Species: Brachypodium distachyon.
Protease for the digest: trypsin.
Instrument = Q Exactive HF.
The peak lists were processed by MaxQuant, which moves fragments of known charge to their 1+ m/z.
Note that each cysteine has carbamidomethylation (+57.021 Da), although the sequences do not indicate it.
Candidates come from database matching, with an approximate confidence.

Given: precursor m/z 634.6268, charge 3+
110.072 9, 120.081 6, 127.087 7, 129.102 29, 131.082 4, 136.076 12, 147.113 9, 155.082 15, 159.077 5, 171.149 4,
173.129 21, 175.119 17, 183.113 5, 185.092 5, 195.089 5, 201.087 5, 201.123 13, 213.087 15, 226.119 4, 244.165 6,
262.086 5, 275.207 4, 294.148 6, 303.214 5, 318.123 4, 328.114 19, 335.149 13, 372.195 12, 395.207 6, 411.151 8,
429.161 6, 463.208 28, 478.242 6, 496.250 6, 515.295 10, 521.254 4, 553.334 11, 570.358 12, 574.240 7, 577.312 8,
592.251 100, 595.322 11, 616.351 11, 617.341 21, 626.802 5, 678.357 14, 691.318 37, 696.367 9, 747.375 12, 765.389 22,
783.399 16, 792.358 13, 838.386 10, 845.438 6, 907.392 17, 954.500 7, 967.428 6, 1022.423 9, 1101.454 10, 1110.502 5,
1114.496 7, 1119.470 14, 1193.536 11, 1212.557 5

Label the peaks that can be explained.
175.119 (y(1) +R); 335.149 (y(2) +C); 463.208 (y(3) +Q); 592.251 (y(4) +E); 691.318 (y(5) +V); 907.392 (y(7) +DT); 1022.423 (y(8) +D); 1119.470 (y(9) +P); 201.123 (b(2) +TV); 395.207 (b(4) +GH); 496.250 (b(5) +T); 595.322 (b(6) +V); 696.367 (b(7) +T); 783.399 (b(8) +S); 1110.502 (b(11) +PDD); 318.123 (y(2)-NH3); 574.240 (y(4)-H2O); 1101.454 (y(9)-H2O); 183.113 (b(2)-H2O); 478.242 (b(5)-H2O); 577.312 (b(6)-H2O); 678.357 (b(7)-H2O); 765.389 (b(8)-H2O); 1193.536 (b(12)-H2O); 173.129 (a(2)); 185.092 (int. SP); 195.089 (int. GH); 213.087 (int. PD); 328.114 (int. PDD); 429.161 (int. PDDT); 110.072 (immonium H)

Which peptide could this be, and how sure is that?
{"TVGHTVTSPDDTVEQCR": 0.99}

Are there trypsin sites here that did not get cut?
None.